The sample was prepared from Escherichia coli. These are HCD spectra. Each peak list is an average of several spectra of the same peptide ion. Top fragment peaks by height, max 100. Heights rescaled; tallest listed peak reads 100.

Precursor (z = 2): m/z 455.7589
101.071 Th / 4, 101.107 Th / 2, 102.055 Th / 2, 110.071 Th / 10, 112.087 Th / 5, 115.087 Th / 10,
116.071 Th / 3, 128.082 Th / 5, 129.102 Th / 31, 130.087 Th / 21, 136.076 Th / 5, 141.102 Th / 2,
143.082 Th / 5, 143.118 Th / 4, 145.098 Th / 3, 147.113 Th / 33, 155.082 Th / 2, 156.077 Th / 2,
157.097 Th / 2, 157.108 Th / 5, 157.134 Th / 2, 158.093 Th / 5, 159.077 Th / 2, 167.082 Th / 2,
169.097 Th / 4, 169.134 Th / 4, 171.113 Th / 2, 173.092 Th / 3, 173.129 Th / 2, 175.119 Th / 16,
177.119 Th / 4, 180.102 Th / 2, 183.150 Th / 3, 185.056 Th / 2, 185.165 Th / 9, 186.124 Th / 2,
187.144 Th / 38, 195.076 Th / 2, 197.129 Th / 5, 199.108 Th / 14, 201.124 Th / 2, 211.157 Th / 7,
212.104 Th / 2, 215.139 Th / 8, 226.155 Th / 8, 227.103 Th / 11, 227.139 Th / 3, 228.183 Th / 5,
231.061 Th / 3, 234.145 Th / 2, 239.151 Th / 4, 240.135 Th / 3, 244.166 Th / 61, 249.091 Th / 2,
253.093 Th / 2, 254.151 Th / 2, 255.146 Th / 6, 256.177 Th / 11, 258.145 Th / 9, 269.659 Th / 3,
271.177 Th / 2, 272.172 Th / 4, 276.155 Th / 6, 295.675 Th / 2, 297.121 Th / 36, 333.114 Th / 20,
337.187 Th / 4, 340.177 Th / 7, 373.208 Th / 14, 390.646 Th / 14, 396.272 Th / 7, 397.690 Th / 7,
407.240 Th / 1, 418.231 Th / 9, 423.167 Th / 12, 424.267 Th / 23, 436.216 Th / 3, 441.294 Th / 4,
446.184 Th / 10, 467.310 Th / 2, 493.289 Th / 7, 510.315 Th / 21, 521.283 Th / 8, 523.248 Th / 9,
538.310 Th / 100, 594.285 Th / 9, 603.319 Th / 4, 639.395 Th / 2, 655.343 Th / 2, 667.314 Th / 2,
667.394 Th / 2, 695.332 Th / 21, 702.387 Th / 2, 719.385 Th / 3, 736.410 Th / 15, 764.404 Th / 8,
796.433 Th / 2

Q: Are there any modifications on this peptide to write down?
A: No reportable modification.

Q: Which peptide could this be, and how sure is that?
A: RVPANPEK [high]

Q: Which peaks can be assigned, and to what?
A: {"y1": 147.113, "y2": 276.155, "y3": 373.208, "y6": 655.343, "b2": 256.177, "b4": 424.267, "b5": 538.310, "b5 2+": 269.659, "b7": 764.404, "y1-H2O": 129.102, "y1-NH3": 130.087, "y2-H2O": 258.145, "b2-NH3": 239.151, "b4-NH3": 407.240, "b5-NH3": 521.283, "a2": 228.183, "a4": 396.272, "a5": 510.315, "a7": 736.410, "imm. K": 101.107, "imm. E": 102.055, "imm. R-NH3": 112.087}